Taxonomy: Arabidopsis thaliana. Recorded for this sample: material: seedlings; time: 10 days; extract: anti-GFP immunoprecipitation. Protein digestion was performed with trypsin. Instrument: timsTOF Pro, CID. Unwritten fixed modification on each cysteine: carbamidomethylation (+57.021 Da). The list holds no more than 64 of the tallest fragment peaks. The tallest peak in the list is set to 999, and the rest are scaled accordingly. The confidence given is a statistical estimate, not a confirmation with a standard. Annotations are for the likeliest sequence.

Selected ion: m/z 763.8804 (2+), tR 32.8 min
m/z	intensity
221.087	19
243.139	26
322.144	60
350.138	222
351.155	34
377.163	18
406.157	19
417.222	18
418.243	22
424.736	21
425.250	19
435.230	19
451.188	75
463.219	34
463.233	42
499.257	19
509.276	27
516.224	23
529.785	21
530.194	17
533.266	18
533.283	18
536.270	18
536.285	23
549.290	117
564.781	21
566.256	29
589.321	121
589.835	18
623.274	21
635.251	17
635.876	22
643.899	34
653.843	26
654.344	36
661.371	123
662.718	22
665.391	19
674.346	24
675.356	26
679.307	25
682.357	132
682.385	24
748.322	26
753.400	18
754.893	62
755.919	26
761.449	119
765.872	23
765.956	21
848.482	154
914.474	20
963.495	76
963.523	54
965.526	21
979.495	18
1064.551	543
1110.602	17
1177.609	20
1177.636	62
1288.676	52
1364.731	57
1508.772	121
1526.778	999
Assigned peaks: 418.243 = y3+ +KDR; 549.290 = y4+ +M; 761.449 = y6+ +VI; 848.482 = y7+ +S; 424.736 = y7++; 963.495 = y8+ +D; 1064.551 = y9+ +T; 1177.636 = y10+ +I; 589.321 = y10++; 653.843 = y11++ +E; 682.357 = y12++ +G; 350.138 = b3+ +YGE; 463.219 = b4+ +I; 679.307 = b6+ +TD; 1288.676 = y11-H2O+; 748.322 = b7-H2O+; 322.144 = a3+; 435.230 = a4+; 754.893 = parent-H2O++; 654.344 = y11++ 13C
Peptide candidates:
1) YGEITDSVIMKDR (prob. 0.99)
Calculated mass: 1525.7446 Da; Explained intensity: 46%; Residues whose order the peaks leave open: V8-I9, K11-R13